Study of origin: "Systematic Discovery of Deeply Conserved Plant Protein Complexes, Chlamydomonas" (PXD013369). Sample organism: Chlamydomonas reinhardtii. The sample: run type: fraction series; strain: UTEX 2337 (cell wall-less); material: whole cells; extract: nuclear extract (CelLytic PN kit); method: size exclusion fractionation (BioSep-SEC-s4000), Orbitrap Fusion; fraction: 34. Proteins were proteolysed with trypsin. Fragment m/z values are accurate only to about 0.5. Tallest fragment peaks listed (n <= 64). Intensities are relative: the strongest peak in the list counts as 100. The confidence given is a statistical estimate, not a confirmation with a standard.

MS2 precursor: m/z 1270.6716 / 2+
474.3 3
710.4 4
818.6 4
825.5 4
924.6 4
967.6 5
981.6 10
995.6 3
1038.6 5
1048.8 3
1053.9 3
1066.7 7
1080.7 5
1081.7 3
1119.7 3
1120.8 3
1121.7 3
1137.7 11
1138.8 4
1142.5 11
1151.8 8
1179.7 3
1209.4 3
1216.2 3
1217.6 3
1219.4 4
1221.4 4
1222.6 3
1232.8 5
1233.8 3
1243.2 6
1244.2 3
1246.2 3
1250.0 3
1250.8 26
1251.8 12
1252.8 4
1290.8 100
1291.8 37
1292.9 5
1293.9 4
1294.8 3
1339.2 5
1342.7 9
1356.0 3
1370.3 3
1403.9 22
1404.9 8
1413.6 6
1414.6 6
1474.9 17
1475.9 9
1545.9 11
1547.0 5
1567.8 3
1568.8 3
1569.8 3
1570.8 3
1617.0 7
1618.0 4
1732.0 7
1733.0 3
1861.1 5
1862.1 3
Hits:
#1 VPEGLALEDAAAIPIVYGTADVSLR - 0.99
Theoretical neutral mass: 2539.3534 Da
Intensity explained: 73%
Backbone bonds with an ion: 12 of 24
Source protein: Enoyl reductase (ER) domain-containing protein (CHLRE_16g674050v5, A0A2K3CVJ6)
Neutral mass: 2539.329 Da
Order not shown by the fragments: P2-L7, P14-I15, G18-D21, V22-R25
Peak labels: 474.3 is y4 | 818.6 is y8 | 981.6 is y9 | 1080.7 is y10 | 1290.8 is y12 | 1403.9 is y13 | 1474.9 is y14 | 1545.9 is y15 | 1617.0 is y16 | 1732.0 is y17 | 1861.1 is y18 | 1221.4 is y24++ | 924.6 is b9 | 995.6 is b10 | 1066.7 is b11 | 1137.7 is b12 | 1250.8 is b13 | 1119.7 is b12-H2O | 1232.8 is b13-H2O | 967.6 is a10 | 1038.6 is a11 | 1081.7 is y10 isotope | 1138.8 is b12 isotope | 1233.8 is b13-H2O isotope | 1251.8 is b13 isotope | 1291.8 is y12 isotope | 1404.9 is y13 isotope | 1475.9 is y14 isotope | 1547.0 is y15 isotope | 1618.0 is y16 isotope | 1733.0 is y17 isotope | 1862.1 is y18 isotope